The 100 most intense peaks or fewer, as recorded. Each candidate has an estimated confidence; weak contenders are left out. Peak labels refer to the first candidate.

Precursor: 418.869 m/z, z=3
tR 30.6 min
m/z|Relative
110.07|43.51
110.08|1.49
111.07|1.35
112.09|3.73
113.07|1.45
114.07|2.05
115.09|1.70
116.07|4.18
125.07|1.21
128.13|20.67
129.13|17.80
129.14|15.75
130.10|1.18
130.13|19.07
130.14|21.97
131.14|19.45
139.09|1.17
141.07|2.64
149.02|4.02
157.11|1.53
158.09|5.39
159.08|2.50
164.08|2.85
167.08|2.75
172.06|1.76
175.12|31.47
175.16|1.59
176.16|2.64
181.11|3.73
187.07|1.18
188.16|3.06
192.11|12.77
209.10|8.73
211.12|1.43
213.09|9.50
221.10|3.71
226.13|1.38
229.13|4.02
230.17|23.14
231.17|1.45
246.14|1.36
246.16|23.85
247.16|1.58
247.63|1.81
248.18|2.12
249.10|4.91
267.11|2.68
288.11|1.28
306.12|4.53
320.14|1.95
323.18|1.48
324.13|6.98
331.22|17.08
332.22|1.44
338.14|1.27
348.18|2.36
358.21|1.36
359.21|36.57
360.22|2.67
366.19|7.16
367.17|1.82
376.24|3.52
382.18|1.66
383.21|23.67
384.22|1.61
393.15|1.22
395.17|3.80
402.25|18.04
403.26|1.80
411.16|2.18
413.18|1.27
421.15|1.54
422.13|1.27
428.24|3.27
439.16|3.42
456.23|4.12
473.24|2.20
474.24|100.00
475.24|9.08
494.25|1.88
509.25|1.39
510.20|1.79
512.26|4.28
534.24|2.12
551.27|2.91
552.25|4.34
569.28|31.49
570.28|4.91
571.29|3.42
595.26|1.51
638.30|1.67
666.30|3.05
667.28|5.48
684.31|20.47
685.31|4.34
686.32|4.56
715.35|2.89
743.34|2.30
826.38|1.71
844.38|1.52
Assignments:
175.12	y1+
246.16	y2+
383.21	y3+
192.11	y3++
512.26	y4+
569.28	y5+
684.31	y6+
359.21	b1+
474.24	b2+
571.29	b3+
686.32	b4+
743.34	b5+
157.11	y1-H2O+
158.09	y1-NH3+
229.13	y2-NH3+
366.19	y3-NH3+
494.25	y4-H2O+
247.63	y4-H2O++
551.27	y5-H2O+
552.25	y5-NH3+
666.30	y6-H2O+
667.28	y6-NH3+
382.18	y7-H2O++
456.23	b2-H2O+
331.22	a1+
715.35	a5+
159.08	internal GE-CO
181.11	internal HA-CO
187.07	internal GE
209.10	internal HA
213.09	internal DP
249.10	internal EH-H2O
267.11	internal EH
306.12	internal GEH-H2O
320.14	internal EHA-H2O
324.13	internal GEH
338.14	internal EHA
395.17	internal GEHA
439.16	internal DGEH
110.07	immonium H
112.09	immonium R-NH3
230.17	tag ion
128.13	tag reporter
129.13	tag reporter
129.14	tag reporter
130.13	tag reporter
130.14	tag reporter
131.14	tag reporter
111.07	immonium H M+1
231.17	tag ion M+1
247.16	y2+ M+1
332.22	a1+ M+1
360.22	b1+ M+1
384.22	y3+ M+1
475.24	b2+ M+1
570.28	y5+ M+1
685.31	y6+ M+1
Peptide candidates:
1. (tmt)-EDPDGEHAR: 0.99
Source protein: Heterogeneous nuclear ribonucleoprotein M (HNRNPM, P52272) | Location: 146-154 | Residues whose order the peaks leave open: none

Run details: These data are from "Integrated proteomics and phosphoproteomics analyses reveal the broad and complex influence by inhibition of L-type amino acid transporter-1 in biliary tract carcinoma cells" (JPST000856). Material from Homo sapiens was analysed. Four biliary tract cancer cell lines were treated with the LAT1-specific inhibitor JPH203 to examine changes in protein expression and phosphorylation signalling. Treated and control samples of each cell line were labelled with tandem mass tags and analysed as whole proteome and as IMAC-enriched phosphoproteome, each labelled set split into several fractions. Experimental condition: strain: KKU-213; material: biliary tract cancer cells; extract: whole proteome. The enzyme used for digestion was trypsin. Analysis was carried out on Q Exactive.